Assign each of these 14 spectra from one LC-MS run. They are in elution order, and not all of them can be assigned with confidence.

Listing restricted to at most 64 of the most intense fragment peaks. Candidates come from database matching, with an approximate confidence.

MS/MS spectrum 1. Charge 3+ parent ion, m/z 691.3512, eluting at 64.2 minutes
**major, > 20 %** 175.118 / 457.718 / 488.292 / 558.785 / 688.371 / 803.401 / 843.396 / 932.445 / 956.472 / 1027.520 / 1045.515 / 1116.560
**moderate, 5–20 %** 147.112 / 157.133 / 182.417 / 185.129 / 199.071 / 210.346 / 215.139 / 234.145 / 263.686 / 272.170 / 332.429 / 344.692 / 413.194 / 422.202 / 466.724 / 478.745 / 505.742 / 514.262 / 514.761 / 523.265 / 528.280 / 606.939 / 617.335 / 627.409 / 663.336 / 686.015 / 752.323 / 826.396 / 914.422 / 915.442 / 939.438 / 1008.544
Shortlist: unassigned
Measured neutral mass: 2071.032 Da

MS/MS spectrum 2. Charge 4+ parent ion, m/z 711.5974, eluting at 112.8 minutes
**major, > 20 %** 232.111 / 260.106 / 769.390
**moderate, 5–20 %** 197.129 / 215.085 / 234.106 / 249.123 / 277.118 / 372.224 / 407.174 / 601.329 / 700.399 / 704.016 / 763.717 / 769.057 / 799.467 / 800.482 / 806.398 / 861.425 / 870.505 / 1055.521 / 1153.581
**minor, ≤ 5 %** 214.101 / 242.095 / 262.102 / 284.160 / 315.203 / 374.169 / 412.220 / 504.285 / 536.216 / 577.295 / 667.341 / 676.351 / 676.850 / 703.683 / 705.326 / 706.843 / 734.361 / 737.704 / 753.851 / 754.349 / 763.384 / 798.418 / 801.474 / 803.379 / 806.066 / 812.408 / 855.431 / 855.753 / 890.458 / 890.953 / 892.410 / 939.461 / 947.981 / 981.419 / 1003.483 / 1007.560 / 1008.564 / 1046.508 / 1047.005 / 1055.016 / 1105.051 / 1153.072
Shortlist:
1) C(+57.02)VFEPVSQNANKDEN(+0.98)THAVVTQGPAK as its M+2 isotope: 40%
2) C(+57.02)VFEPVSQNANKDENTHAVVTQGPAK as its M+3 isotope: 25%
3) C(+57.02)VFEPVSQNAN(+0.98)KDENTHAVVTQGPAK as its M+2 isotope: 15%
4) C(+57.02)VFEPVSQN(+0.98)ANKDENTHAVVTQGPAK as its M+2 isotope: 5%
The 1 Da shift has two readings: isotope or deamidation.
Measured neutral mass: 2842.360 Da (M+2 peak)
Fragment assignments (best match): 197.129 int. PV, 232.111 a2, 242.095 b2-18, 249.123 int. FE-28, 260.106 b2, 277.118 int. FE, 284.160 int. PVS, 315.203 y3, 372.224 y4, 407.174 b3, 412.220 int. PVSQ, 504.285 y10^2, 536.216 b4, 601.329 y6, 676.850 y13^2, 700.399 y7, 704.016 y20^3, 706.843 prec-17^4, 734.361 y14^2, 769.390 y22^3, 798.418 y15^2, 799.467 y8, 812.408 y23^3, 855.431 y16^2, 861.425 y24^3, 870.505 y9, 890.953 y17^2, 939.461 y18-17^2, 947.981 y18^2, 1003.483 y19-17^2, 1007.560 y10, 1008.564 y10 iso1, 1046.508 y20-18^2, 1047.005 y20-17^2, 1055.521 y20^2, 1105.051 y21^2, 1153.581 y22^2

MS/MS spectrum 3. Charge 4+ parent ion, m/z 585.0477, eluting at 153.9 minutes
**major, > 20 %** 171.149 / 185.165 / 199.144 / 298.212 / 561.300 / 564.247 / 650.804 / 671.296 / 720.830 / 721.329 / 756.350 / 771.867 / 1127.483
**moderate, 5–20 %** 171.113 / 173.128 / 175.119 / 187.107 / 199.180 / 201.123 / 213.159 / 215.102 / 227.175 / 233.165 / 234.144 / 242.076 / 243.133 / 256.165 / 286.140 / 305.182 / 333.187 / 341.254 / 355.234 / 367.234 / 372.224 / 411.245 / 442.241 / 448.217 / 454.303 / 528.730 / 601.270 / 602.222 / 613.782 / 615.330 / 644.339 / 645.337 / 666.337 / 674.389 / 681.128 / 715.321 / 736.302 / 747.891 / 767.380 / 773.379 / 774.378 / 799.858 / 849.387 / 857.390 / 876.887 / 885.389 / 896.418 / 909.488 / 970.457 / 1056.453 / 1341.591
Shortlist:
1) VVVVGIGNSAVDVAC(+57.02)ETSHHASK as its M+1 isotope: 99%
PTMs: carbamidomethylation on C15; Bonds covered: 18 of 22; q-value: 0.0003; Measured neutral mass: 2336.162 Da (M+1 peak); Order taken from the database: G7-N8, S18-H19, S22-K23
Fragment assignments: 171.113 int. GI, 171.149 a2, 187.107 int. VD-28, 199.144 b2, 215.102 int. VD, 234.144 y2, 256.165 int. VVG, 286.140 int. AVD, 298.212 b3, 305.182 y3, 355.234 int. VVVG, 442.241 y4, 454.303 b5, 528.730 y9^2, 564.247 y10^2, 613.782 y11^2, 666.337 y6, 671.296 y12^2, 720.830 y13^2, 721.329 y13^2 iso1, 756.350 y14^2, 767.380 y7, 799.858 y15^2, 876.887 y17-17^2, 885.389 y17^2, 896.418 y8, 970.457 y19^2, 1056.453 y9, 1127.483 y10, 1341.591 y12

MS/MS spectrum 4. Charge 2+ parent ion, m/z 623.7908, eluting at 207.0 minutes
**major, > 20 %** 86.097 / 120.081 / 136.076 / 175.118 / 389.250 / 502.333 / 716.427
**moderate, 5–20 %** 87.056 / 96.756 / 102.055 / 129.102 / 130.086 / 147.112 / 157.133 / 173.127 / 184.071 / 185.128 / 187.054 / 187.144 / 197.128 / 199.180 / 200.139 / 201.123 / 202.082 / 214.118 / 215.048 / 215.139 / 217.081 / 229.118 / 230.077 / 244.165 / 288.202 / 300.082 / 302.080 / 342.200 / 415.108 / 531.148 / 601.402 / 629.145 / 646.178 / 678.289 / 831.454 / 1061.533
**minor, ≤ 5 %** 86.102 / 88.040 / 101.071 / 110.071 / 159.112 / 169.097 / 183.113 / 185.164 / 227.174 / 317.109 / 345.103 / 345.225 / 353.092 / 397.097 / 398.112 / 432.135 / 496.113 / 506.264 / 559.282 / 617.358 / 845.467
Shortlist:
1) C(+39.99)ASNDDVITIR: 75%
2) something else: 25%
Measured neutral mass: 1245.567 Da
Fragment assignments: 86.097 Imm-L/I, 87.056 Imm-N, 88.040 Imm-D, 175.118 y1, 184.071 int. SN-18, 187.054 a2, 187.144 int. IT-28, 197.128 int. IT-18, 202.082 int. SN, 215.048 b2, 215.139 int. IT, 230.077 int. ND, 288.202 y2, 302.080 b3, 317.109 int. SND, 345.103 int. NDD, 389.250 y3, 398.112 b4-18, 432.135 int. SNDD, 502.333 y4, 531.148 b5, 601.402 y5, 629.145 b6-17, 646.178 b6, 716.427 y6, 831.454 y7

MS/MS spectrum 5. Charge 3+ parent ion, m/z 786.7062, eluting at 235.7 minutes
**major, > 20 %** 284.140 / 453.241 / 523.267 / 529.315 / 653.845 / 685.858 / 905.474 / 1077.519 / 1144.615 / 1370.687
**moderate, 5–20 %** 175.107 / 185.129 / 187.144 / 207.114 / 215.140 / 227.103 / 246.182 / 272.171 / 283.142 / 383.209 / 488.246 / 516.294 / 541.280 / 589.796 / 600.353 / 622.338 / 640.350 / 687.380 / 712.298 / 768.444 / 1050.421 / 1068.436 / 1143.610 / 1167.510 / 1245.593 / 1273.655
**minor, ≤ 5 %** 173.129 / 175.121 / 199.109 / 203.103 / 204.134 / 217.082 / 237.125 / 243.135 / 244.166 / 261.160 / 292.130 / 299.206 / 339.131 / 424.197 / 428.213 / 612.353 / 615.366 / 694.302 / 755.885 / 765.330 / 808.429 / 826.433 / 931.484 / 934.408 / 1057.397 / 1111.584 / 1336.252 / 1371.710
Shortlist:
1) YAGYEQPDGSVIGDPANVEFTK as its M+1 isotope: 85%
2) something else: 15%
PTMs: none; Bonds covered: 7 of 21; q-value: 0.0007; Measured neutral mass: 2357.097 Da (M+1 peak); Order taken from the database: Y1-G3, Y4-Q6, P7-S10, G13-D14, A16-K22
Fragment assignments: 207.114 a2, 292.130 b3, 453.241 y8^2, 712.298 b6, 808.429 y7, 905.474 y8, 1050.421 b10-18, 1068.436 b10, 1077.519 y10, 1167.510 b11

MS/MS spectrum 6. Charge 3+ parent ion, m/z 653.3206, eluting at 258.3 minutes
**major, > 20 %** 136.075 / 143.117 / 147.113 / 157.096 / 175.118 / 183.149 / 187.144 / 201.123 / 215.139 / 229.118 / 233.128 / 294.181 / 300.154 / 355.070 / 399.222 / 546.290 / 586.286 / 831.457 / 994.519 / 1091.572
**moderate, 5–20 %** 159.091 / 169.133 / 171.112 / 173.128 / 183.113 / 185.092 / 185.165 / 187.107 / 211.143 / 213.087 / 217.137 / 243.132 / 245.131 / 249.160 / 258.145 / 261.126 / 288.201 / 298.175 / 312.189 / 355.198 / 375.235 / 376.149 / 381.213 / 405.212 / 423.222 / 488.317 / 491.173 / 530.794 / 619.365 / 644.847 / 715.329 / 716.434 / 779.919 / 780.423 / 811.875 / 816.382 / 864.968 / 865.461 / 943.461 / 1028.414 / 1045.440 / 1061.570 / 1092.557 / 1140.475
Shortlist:
1) SPITITGLEDNTEYEFK as its M+1 isotope: 99%
PTMs: none; Bonds covered: 10 of 16; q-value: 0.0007; Measured neutral mass: 1956.940 Da (M+1 peak); Order taken from the database: S1-P2, I5-E9, D10-N11
Fragment assignments: 136.075 Imm-Y, 147.113 y1, 157.096 a2, 185.092 b2, 294.181 y2, 298.175 b3, 300.154 int. GLE, 312.189 int. PIT, 381.213 b4-18, 399.222 b4, 405.212 y3-18, 423.222 y3, 586.286 y4, 715.329 y5, 816.382 y6, 1028.414 y8-17, 1045.440 y8

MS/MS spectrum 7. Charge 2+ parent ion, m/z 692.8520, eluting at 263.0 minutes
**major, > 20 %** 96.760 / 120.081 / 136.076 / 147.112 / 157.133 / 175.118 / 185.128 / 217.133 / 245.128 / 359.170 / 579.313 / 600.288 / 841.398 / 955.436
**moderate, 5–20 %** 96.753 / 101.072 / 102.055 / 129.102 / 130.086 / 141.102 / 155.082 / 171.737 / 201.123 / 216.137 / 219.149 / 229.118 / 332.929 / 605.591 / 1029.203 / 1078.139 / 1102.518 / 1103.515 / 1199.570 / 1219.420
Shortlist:
1) IAPFNFDGEFVK as its M+1 isotope: 99%
PTMs: none; Bonds covered: 5 of 11; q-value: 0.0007; Measured neutral mass: 1383.689 Da (M+1 peak); Order taken from the database: I1-A2, F4-N5, F6-D7, G8-V11
Fragment assignments: 102.055 Imm-E, 120.081 Imm-F, 129.102 y1-18, 130.086 y1-17, 147.112 y1, 157.133 a2, 185.128 b2, 217.133 int. PF-28, 245.128 int. PF, 359.170 int. PFN, 579.313 y5, 600.288 y10^2, 841.398 y7, 1102.518 y9, 1103.515 y9 iso1, 1199.570 y10

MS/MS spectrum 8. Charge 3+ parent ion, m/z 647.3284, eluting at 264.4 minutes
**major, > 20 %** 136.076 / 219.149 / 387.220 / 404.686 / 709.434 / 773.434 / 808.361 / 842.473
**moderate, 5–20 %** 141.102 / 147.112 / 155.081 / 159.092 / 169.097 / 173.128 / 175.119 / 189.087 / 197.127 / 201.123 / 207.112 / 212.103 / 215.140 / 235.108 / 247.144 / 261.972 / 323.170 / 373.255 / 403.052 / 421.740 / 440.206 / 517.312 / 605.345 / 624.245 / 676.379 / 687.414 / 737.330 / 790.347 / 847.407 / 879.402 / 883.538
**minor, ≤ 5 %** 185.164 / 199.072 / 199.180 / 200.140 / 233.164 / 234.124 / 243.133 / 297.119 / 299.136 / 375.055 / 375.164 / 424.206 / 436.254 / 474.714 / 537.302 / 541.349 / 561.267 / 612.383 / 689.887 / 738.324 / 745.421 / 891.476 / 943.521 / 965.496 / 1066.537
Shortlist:
1) YAC(+57.02)ASALAASSLPALVM(+15.99)AR as its M+1 isotope: 99%
PTMs: carbamidomethylation on C3 and oxidation on M17; Bonds covered: 9 of 18; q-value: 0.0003; Measured neutral mass: 1938.963 Da (M+1 peak); Order taken from the database: Y1-A2, C3-A6, S10-L12, L15-A18
Fragment assignments: 136.076 Imm-Y, 175.119 y1, 207.112 a2, 235.108 b2, 387.220 y7^2, 541.349 y5-64, 605.345 y5, 612.383 y6-64, 624.245 b6, 676.379 y6, 709.434 y7-64, 737.330 b7, 773.434 y7, 790.347 b8-18, 808.361 b8, 879.402 b9

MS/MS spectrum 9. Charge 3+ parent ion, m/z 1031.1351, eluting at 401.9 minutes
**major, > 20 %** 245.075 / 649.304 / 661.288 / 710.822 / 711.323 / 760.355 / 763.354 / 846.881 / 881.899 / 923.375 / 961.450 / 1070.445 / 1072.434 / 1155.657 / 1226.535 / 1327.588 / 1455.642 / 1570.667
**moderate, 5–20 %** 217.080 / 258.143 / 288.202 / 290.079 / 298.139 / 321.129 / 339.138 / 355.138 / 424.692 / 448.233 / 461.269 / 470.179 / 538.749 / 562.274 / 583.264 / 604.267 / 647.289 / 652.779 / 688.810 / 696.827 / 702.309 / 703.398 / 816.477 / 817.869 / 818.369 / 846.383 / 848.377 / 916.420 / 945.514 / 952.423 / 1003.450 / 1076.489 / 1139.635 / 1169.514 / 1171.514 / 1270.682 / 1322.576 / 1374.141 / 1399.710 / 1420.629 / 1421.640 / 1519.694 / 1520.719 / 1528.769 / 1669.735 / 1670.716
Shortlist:
1) SNHMIGHAIDMNVVDGATGVFC(+57.02)NSNC(+57.02)LR as its M+2 isotope: 99%
PTMs: carbamidomethylation on C22 and carbamidomethylation on C26; Bonds covered: 22 of 27; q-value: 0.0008; Measured neutral mass: 3090.383 Da (M+2 peak); Order taken from the database: S1-H3, G6-A8, L27-R28
Fragment assignments: 258.143 int. TGV, 288.202 y2, 321.129 b3-18, 339.138 b3, 424.692 b8^2, 448.233 y3, 470.179 b4, 538.749 b10^2, 562.274 y4, 583.264 b5, 604.267 b11^2, 649.304 y5, 652.779 b12-17^2, 661.288 b12^2, 702.309 b13-17^2, 710.822 b13^2, 711.323 b13^2 iso1, 760.355 b14^2, 763.354 y6, 817.869 b15^2, 818.369 b15^2 iso1, 846.383 b16^2, 846.881 b16^2 iso1, 848.377 b8, 881.899 b17^2, 923.375 y7, 952.423 b19-17^2, 961.450 b9, 1070.445 y8, 1076.489 b10, 1169.514 y9, 1226.535 y10, 1327.588 y11, 1420.629 b13, 1421.640 b13 iso1, 1455.642 y13, 1519.694 b14, 1570.667 y14, 1669.735 y15

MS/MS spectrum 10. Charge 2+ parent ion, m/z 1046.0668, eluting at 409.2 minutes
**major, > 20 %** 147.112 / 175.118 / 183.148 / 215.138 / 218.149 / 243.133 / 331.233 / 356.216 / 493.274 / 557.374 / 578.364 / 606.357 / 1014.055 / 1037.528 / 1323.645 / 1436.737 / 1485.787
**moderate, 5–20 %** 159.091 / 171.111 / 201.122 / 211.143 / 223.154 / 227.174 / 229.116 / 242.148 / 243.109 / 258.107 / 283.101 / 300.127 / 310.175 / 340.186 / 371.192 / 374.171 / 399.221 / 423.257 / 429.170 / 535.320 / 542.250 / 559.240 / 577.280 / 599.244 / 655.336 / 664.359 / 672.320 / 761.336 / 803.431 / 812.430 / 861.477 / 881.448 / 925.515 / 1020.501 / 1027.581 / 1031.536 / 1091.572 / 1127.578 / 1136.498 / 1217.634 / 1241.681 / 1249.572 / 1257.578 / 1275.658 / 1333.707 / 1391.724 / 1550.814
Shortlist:
1) IELLHPLGEQSPIEGFLAK: 90%
PTMs: none; Bonds covered: 10 of 18; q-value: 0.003; Measured neutral mass: 2090.119 Da; Order taken from the database: I1-E2, L4-H5, P6-L7, G8-S11, P12-I13, G15-F16
Fragment assignments: 147.112 y1, 201.122 y2-17, 215.138 a2, 218.149 y2, 243.133 b2, 331.233 y3, 340.186 int. PIE, 356.216 b3, 493.274 int. ELLH, 535.320 y5, 578.364 a5, 606.357 b5, 664.359 y6, 1217.634 b11, 1275.658 y12, 1485.787 y14

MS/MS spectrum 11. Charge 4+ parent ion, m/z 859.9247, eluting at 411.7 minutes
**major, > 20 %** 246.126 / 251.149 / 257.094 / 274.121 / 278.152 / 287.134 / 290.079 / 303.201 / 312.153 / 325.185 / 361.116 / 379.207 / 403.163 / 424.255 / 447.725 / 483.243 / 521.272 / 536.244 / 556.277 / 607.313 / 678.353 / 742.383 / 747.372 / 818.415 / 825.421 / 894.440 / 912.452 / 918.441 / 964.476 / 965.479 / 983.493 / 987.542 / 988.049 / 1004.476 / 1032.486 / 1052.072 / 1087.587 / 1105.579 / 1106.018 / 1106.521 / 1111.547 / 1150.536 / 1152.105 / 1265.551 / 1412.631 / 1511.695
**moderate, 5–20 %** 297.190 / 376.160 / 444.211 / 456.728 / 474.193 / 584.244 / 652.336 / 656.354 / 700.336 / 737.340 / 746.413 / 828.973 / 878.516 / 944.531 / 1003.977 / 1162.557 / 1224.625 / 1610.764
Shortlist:
1) IHQLDAFSAQLFGGNPGAVVFDADNLTDKDMK as its M+2 isotope: 99%
PTMs: none; Bonds covered: 21 of 31; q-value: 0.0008; Measured neutral mass: 3435.670 Da (M+2 peak); Order taken from the database: I1-H2, L4-D5, G14-N15, P16-A18, A23-D24, N25-L26, T27-D28, K29-D30, M31-K32
Fragment assignments: 251.149 b2, 278.152 y2, 287.134 int. SAQ, 325.185 int. PGAV, 376.160 int. FGGN, 379.207 b3, 424.255 int. PGAVV, 447.725 b8-18^2, 456.728 b8^2, 483.243 b9-18^2, 521.272 y4, 556.277 b10^2, 607.313 b5, 678.353 b6, 737.340 y6, 825.421 b7, 894.440 b8-18, 912.452 b8, 918.441 y17^2, 964.476 y8, 965.479 b9-18, 983.493 b9, 1003.977 y19^2, 1004.476 y19^2 iso1, 1032.486 y20^2, 1106.018 y21^2, 1106.521 y21^2 iso1, 1111.547 b10, 1150.536 y10, 1162.557 y22^2, 1224.625 b11, 1265.551 y11, 1412.631 y12, 1511.695 y13, 1610.764 y14

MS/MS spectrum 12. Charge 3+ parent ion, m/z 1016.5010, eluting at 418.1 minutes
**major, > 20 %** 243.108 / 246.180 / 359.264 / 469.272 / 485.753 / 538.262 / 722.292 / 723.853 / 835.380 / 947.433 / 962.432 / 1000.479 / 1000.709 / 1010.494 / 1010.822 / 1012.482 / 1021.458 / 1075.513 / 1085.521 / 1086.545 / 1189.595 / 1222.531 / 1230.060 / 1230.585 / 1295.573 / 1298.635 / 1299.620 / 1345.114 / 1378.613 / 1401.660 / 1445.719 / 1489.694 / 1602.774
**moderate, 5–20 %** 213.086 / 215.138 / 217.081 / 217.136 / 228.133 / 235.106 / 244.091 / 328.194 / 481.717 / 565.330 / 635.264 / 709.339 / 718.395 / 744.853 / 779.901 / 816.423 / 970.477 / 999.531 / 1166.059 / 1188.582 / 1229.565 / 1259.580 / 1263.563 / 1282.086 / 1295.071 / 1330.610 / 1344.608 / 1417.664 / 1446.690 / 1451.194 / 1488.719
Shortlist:
1) GYRDNLNELINDALFN(+0.98)VDHDEMVIVK: 60%
2) GYRDNLNELINDALFNVDHDEMVIVK as its M+1 isotope: 30%
The 1 Da shift has two readings: isotope or deamidation.
Measured neutral mass: 3046.481 Da
Fragment assignments (best match): 228.133 int. NL, 244.091 int. NE, 246.180 y2, 359.264 y3, 481.717 b8^2, 485.753 y8^2, 538.262 b9^2, 709.339 b12^2, 723.853 y12^2, 744.853 b13^2, 816.423 y7-17, 962.432 b8, 1010.494 prec-18^3, 1010.822 prec-17^3, 1075.513 b9, 1085.521 y9, 1188.582 b10, 1230.060 b21^2, 1295.573 b22^2, 1299.620 y11, 1345.114 b23^2, 1401.660 b24^2, 1417.664 b12, 1446.690 y12, 1451.194 b25^2, 1488.719 b13

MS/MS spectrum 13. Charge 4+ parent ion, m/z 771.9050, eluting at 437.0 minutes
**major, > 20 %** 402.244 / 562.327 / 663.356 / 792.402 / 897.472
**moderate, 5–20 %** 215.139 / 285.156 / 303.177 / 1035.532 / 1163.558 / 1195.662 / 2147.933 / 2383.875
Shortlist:
1) NAVQELELLNPLTVTDAVEEIENFVQR as its M+1 isotope: 90%
PTMs: none; Bonds covered: 7 of 26; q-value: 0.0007; Measured neutral mass: 3083.591 Da (M+1 peak); Order taken from the database: N1-V3, Q4-L8, L9-V18, E19-I21, N23-F24, Q26-R27
Fragment assignments: 215.139 int. LT, 285.156 b3, 303.177 y2, 402.244 y3, 663.356 y5, 792.402 y6, 897.472 b8, 1163.558 y9

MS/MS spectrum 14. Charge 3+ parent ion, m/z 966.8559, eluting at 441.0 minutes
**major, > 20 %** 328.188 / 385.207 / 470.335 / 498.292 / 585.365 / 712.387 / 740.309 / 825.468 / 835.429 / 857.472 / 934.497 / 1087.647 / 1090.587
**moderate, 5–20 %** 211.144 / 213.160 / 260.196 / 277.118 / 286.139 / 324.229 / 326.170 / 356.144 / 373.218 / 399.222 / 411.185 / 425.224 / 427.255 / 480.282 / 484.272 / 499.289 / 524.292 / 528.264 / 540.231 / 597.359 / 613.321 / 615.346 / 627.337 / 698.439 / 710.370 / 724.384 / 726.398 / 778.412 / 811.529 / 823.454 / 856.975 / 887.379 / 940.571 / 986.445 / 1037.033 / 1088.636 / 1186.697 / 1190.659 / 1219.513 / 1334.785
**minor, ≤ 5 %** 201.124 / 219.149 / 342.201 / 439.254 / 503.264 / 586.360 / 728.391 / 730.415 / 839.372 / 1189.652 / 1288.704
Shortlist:
1) IVDVAVDIPSPEEAEFVFELLDPLIK as its M+1 isotope: 99%
PTMs: none; Bonds covered: 15 of 25; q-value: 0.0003; Measured neutral mass: 2897.546 Da (M+1 peak); Order taken from the database: I1-V2, P9-F16, P23-L24, I25-K26
Fragment assignments: 211.144 int. IP, 213.160 b2, 260.196 y2, 277.118 int. EF, 286.139 int. DVA, 324.229 int. PLI, 326.170 int. DIP, 328.188 b3, 342.201 int. LLD, 356.144 int. PEE, 385.207 int. VDVA, 399.222 int. AVDI, 411.185 int. PSPE, 427.255 b4, 439.254 int. LLDP, 470.335 y4, 480.282 b5-18, 498.292 b5, 540.231 int. PSPEE, 585.365 y5, 597.359 b6, 698.439 y6, 712.387 b7, 811.529 y7, 823.454 y14-17^2, 825.468 b8, 940.571 y8, 1037.033 y18^2, 1087.647 y9, 1186.697 y10

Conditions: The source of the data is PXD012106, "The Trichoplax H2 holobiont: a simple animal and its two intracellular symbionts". Source species: Trichoplax sp. H2. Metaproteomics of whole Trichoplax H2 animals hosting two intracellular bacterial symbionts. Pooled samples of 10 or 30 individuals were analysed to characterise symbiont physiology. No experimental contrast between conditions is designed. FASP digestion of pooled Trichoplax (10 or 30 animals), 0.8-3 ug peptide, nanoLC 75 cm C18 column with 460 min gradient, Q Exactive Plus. Recorded for this sample: material: whole animals. The protein sample was treated with trypsin for digestion. For these spectra the fragmentation method was HCD.